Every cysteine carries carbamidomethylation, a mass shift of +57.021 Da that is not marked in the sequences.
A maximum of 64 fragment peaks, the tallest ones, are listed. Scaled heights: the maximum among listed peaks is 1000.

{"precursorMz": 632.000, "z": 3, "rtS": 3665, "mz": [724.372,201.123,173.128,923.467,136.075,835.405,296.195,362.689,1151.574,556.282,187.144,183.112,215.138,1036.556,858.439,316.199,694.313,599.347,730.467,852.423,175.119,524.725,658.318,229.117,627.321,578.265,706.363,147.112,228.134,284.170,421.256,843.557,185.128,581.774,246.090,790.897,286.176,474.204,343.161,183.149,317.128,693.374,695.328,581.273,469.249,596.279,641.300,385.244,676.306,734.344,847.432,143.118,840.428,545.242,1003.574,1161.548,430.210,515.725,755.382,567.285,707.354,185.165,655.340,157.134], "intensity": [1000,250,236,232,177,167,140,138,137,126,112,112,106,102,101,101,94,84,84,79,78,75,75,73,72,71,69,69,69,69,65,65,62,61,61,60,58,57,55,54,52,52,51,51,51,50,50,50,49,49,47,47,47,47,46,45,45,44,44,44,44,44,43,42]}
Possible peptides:
- VTLAMNLDLAQPASGQHK: secure
Modified residues: none
Molecular formula: C81H136N24O26S
Share of listed intensity explained: 72%
Backbone bonds with an ion: 13 of 17
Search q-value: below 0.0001
Taxon: Nasonia vitripennis
Precursor neutral mass: 1892.978 Da
Fragment ions: y1 = 147.112; int LA-28 = 157.134; a2 = 173.128; b2-18 = 183.112; int LA = 185.128; int TL-28 = 187.144; b2 = 201.123; int TL = 215.138; int NL = 228.134; int LD = 229.117; int MN = 246.090; y2 = 284.170; int TLA = 286.176; b3-18 = 296.195; int AMN = 317.128; int NLD = 343.161; y7(2+) = 362.689; b4 = 385.244; int LAMN = 430.210; y4 = 469.249; int MNLD = 474.204; y5 = 556.282; y11-18(2+) = 567.285; int PASGQH = 578.265; y6 = 627.321; y7-18 = 706.363; y7-17 = 707.354; y7 = 724.372; y14(2+) = 755.382; y15(2+) = 790.897; y8-17 = 835.405; b8-18 = 840.428; y16(2+) = 847.432; y8 = 852.423; b8 = 858.439; y9 = 923.467; y10 = 1036.556; y11 = 1151.574

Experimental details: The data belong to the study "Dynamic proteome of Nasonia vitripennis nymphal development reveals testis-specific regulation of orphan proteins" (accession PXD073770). This one is from Nasonia vitripennis. Protease for the digest: trypsin. Instrument = Q Exactive HF.